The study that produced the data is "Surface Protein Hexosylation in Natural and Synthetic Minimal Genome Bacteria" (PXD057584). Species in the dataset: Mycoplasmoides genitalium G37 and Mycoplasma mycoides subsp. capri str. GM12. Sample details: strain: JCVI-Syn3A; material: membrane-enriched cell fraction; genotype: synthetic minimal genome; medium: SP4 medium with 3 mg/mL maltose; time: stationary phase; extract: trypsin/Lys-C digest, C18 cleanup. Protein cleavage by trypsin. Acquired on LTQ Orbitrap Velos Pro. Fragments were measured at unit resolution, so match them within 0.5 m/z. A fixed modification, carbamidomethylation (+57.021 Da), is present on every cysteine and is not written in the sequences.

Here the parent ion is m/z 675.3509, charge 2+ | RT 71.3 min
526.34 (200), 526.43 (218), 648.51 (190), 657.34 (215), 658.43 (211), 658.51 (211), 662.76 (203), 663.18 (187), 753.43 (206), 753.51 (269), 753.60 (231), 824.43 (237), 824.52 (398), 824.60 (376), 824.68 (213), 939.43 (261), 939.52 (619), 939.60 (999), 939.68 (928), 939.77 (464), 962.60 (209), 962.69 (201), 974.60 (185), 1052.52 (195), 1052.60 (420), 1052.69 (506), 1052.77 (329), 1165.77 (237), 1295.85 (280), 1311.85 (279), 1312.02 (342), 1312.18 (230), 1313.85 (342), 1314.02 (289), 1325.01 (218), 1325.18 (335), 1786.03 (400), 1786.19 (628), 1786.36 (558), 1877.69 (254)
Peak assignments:
753.51 y(7)
824.52 y(8) +A
939.60 y(9) +D
1052.69 y(10) +I
1165.77 y(11) +L
526.43 b(5)
962.60 b(9)
648.51 y(6)-H2O
Sequence: PSLIDASYDLGAK
Estimated confidence: 0.90
Molecular formula: C60H96N14O21
Monoisotopic mass: 1348.6874 Da
Mass error: -0.1 ppm
Intensity explained: 23%
Bonds covered: 6 of 12
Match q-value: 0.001
Precursor neutral mass: 1348.687 Da